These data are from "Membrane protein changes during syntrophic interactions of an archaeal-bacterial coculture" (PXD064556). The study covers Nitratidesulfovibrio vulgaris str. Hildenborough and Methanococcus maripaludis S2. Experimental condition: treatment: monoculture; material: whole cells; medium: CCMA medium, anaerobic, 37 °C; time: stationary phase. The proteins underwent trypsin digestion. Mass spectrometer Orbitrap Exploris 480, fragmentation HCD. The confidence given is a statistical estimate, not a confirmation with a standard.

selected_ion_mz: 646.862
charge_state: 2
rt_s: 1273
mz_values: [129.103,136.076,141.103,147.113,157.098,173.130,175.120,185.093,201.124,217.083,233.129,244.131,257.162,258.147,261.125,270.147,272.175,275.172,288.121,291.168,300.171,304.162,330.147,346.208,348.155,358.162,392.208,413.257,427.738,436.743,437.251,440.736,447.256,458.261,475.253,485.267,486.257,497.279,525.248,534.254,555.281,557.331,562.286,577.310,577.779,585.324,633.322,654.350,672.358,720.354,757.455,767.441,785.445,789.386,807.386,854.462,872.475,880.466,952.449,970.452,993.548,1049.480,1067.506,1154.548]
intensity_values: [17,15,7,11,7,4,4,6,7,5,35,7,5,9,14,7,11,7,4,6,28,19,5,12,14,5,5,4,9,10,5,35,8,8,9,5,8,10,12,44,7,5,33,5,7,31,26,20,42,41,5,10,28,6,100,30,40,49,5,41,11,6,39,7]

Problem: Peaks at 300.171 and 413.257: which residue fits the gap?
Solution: They sit 113.086 apart, and that matches leucine or isoleucine (L/I) (residue mass 113.084).

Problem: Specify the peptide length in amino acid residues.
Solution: Number of residues: 10.

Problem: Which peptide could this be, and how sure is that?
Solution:
#1 LWLPHVKDER (high, 99%)

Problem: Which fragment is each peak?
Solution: 880.466 = y7 | 440.736 = y7²⁺ | 300.171 = b2 | 304.162 = y2 | 993.548 = y8 | 272.175 = a2 | 497.279 = y8²⁺ | 392.208 = y6²⁺ | 413.257 = b3 | 175.120 = y1
Likely co-fragmented peptide: KDEIVSISPYSSASEAQK (3+), giving 147.113 = y1 | 244.131 = b2 | 275.172 = y2 | 346.208 = y3 | 475.253 = y4 | 486.257 = b4 | 562.286 = y5 | 585.324 = b5 | 633.322 = y6 | 672.358 = b6 | 720.354 = y7 | 785.445 = b7 | 807.386 = y8 | 872.475 = b8 | 970.452 = y9 | 1067.506 = y10